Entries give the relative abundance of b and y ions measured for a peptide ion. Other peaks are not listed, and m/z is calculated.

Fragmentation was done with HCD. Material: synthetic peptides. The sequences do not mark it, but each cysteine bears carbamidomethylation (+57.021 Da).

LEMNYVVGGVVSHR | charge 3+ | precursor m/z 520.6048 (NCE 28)
```text
175.119 / 114 [y1]
243.134 / 641 [b2]
249.643 / 42 [y4^2]
299.177 / 20 [y5^2]
312.178 / 35 [y2]
327.688 / 28 [y6^2]
356.198 / 179 [y7^2]
374.174 / 39 [b3]
399.210 / 230 [y3]
405.733 / 226 [y8^2]
455.267 / 131 [y9^2]
488.217 / 74 [b4]
498.278 / 400 [y4]
536.799 / 172 [y10^2]
593.820 / 246 [y11^2]
651.281 / 177 [b5]
654.368 / 200 [y6]
659.340 / 999 [y12^2]
711.390 / 986 [y7]
723.862 / 484 [y13^2]
750.349 / 101 [b6]
810.458 / 771 [y8]
909.526 / 209 [y9]
1072.590 / 42 [y10]
```

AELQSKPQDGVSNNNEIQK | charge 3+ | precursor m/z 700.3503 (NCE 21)
```text
147.113 / 152 [y1]
201.087 / 759 [b2]
275.171 / 133 [y2]
314.171 / 350 [b3]
388.255 / 100 [y3]
430.217 / 44 [y7^2]
441.738 / 47 [b8^2]
442.230 / 218 [b4]
473.733 / 585 [y8^2]
517.298 / 73 [y4]
523.267 / 113 [y9^2]
527.762 / 215 [b10^2]
529.262 / 99 [b5]
551.778 / 48 [y10^2]
577.296 / 300 [b11^2]
609.291 / 67 [y11^2]
620.812 / 209 [b12^2]
631.341 / 87 [y5]
657.357 / 80 [b6]
673.321 / 72 [y12^2]
721.847 / 251 [y13^2]
734.855 / 58 [b14^2]
745.384 / 168 [y6]
785.895 / 144 [y14^2]
829.411 / 933 [y15^2]
856.398 / 90 [b16^2]
859.427 / 279 [y7]
882.468 / 50 [b8]
893.440 / 840 [y16^2]
912.940 / 78 [b17^2]
946.459 / 932 [y8]
949.982 / 999 [y17^2]
976.969 / 138 [b18^2]
1045.527 / 53 [y9]
1054.516 / 142 [b10]
1102.549 / 65 [y10]
1153.585 / 224 [b11]
```

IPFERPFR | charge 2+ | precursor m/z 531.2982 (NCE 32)
```text
175.119 / 166 [y1]
211.144 / 50 [b2]
288.174 / 98 [y4^2]
322.182 / 8 [b5^2]
322.187 / 8 [y2]
352.696 / 17 [y5^2]
358.213 / 15 [b3]
419.240 / 119 [y3]
426.230 / 54 [y6^2]
444.242 / 9 [b7^2]
474.756 / 999 [y7^2]
487.255 / 39 [b4]
575.341 / 62 [y4]
643.356 / 45 [b5]
704.384 / 21 [y5]
851.452 / 53 [y6]
887.477 / 65 [b7]
948.505 / 57 [y7]
```

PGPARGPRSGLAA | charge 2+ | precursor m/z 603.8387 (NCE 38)
```text
155.081 / 473 [b2]
161.092 / 584 [y2]
252.134 / 117 [b3]
274.176 / 65 [y3]
323.171 / 229 [b4]
395.228 / 380 [b8^2]
438.744 / 126 [b9^2]
442.757 / 86 [y9^2]
467.254 / 202 [b10^2]
479.272 / 339 [b5]
523.796 / 165 [b11^2]
526.802 / 228 [y11^2]
536.294 / 77 [b6]
555.312 / 395 [y12^2]
574.331 / 106 [y6]
671.383 / 193 [y7]
728.405 / 999 [y8]
```

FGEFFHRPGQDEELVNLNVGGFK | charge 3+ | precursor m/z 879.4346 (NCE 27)
```text
147.113 / 241 [y1]
205.097 / 170 [b2]
334.140 / 501 [b3]
408.224 / 310 [y4]
481.208 / 167 [b4]
507.293 / 147 [y5]
602.288 / 142 [b10^2]
621.336 / 237 [y6]
659.802 / 439 [b11^2]
724.323 / 335 [b12^2]
734.420 / 167 [y7]
765.336 / 183 [b6]
788.844 / 899 [b13^2]
845.386 / 639 [b14^2]
848.462 / 999 [y8]
858.434 / 640 [y16^2]
894.921 / 546 [b15^2]
921.437 / 455 [b7]
936.484 / 644 [y17^2]
947.531 / 438 [y9]
951.942 / 290 [b16^2]
1005.014 / 940 [y18^2]
1008.484 / 221 [b17^2]
1078.548 / 704 [y19^2]
1152.082 / 325 [y20^2]
```